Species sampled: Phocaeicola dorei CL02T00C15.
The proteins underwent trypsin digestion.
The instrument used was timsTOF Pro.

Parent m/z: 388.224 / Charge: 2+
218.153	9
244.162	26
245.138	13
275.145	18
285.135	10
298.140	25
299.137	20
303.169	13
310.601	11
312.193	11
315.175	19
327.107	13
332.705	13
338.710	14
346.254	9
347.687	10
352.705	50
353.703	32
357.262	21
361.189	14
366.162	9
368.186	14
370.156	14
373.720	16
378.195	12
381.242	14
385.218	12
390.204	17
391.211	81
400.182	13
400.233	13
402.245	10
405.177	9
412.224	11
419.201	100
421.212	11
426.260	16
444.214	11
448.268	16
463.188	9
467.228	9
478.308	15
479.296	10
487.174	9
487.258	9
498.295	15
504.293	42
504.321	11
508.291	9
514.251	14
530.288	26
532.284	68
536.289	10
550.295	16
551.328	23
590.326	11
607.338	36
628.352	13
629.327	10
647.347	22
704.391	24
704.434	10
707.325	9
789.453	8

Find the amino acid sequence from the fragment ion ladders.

A neutral mass of 774.433 Da follows from the precursor at m/z 388.224 with charge 2+.

The y ladder begins at 19.018 (water plus a proton) and is read from the C-terminus:
y2 218.153: +199.135 = a gap consistent with A + K
y4 478.308: +260.155 = a gap consistent with F + L/I
y5 607.338: +129.030 = E
y6 704.391: +97.053 = P
Remainder from the last y ion to MH+: 71.05 = A

From a start of one proton (1.007), the b ions read from the N-terminal end:
b? 298.140: +297.133 = a gap, left open
b? 629.327: +331.187 = a gap, left open
(MH+ - H2O) less the final b ion: 128.10 = K

From b 629.327, y 218.153 and the neutral mass: 71.03 = A

So far the sequence reads APE{260.155}AK, with masses in place of the unread parts.

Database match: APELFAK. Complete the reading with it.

LF weighs 260.152, for the gap of 260.155.
Whole peptide: calculated 774.428 Da, measured 774.433.

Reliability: firm, 98%
Fragment assignments: 352.705 -> y6++; 607.338 -> y5; 298.140 -> b3; 704.391 -> y6; 478.308 -> y4; 590.326 -> y5-NH3; 629.327 -> b6; 218.153 -> y2